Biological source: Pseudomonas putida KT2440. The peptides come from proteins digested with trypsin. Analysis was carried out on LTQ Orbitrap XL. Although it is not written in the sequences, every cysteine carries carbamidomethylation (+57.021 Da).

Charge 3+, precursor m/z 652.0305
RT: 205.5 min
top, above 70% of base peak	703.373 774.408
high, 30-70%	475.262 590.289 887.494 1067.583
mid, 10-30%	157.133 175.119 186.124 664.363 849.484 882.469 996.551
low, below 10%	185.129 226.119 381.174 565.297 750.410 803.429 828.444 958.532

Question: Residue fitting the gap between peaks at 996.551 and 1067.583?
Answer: With a residue mass of 71.037, alanine (A) matches the gap of 71.032.

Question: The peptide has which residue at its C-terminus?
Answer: Arginine, written R.

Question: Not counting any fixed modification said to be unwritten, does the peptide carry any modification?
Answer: No reportable modification.

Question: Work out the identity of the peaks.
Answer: 175.119 (y1) | 475.262 (y4) | 590.289 (y5) | 703.373 (y6) | 774.408 (y7) | 887.494 (y8) | 958.532 (y9) | 186.124 (b2) | 750.410 (b8) | 849.484 (b9) | 996.551 (b10) | 1067.583 (b11) | 157.133 (internal AL-CO) | 185.129 (internal AL) | 381.174 (internal PPAD) | 565.297 (internal PPADAL)

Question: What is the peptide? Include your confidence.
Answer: GKPPADALVFAIAIDSNVR
Match probability: 99%
Competing matches: none in contention

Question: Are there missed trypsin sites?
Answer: No.

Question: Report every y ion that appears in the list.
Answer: y1, y4, y5, y6, y7, y8 and y9.